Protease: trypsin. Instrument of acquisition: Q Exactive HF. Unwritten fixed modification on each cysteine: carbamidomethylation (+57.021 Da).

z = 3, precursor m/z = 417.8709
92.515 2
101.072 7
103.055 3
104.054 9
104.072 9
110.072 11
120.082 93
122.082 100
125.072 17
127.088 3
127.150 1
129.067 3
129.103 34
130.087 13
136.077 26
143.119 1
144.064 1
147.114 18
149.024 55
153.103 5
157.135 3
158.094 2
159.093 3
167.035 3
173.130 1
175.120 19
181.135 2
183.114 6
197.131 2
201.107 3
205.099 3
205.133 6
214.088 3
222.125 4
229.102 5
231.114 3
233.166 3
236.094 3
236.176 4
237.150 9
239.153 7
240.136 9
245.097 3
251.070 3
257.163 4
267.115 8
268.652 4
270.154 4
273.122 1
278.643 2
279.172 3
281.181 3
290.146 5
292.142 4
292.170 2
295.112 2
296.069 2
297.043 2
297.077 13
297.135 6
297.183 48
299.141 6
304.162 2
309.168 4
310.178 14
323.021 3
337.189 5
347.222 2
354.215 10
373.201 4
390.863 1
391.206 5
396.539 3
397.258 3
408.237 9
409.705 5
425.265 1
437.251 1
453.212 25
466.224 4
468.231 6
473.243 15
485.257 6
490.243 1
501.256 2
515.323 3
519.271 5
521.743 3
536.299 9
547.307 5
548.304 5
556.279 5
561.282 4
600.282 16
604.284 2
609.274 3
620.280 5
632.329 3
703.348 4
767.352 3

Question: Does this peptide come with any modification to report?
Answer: Reportable modification: yes; oxidation on M6.

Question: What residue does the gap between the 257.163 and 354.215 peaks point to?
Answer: The spacing of 97.052 matches proline (P), whose residue mass is 97.053.

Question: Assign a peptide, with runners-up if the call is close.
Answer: KQPMFM[Oxidation]YYK (near certain, 99%)

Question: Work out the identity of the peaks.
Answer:
imm Q	101.072
imm M	104.054
imm F	120.082
y1-H2O	129.103
y1-NH3	130.087
imm Y	136.077
y1	147.114
b2-H2O	239.153
b2-NH3	240.136
b2	257.163
y2-H2O	292.170
y2	310.178
b3-NH3	337.189
b3	354.215
parent-CH4SO(3+)	396.539
b4-NH3	468.231
y3	473.243
b4	485.257
y4-CH4SO	556.279
y4	620.280
b5	632.329
y5-CH4SO	703.348
y5	767.352

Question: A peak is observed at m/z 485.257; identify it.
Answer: m/z: 485.257 | Ion: b4 | Description: the first 4 residues (KQPM), charge 1+

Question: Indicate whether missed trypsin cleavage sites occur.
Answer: 1 missed, following K1.

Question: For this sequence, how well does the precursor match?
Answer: Compared with the calculated m/z (417.8682), the error amounts to +6.4 ppm.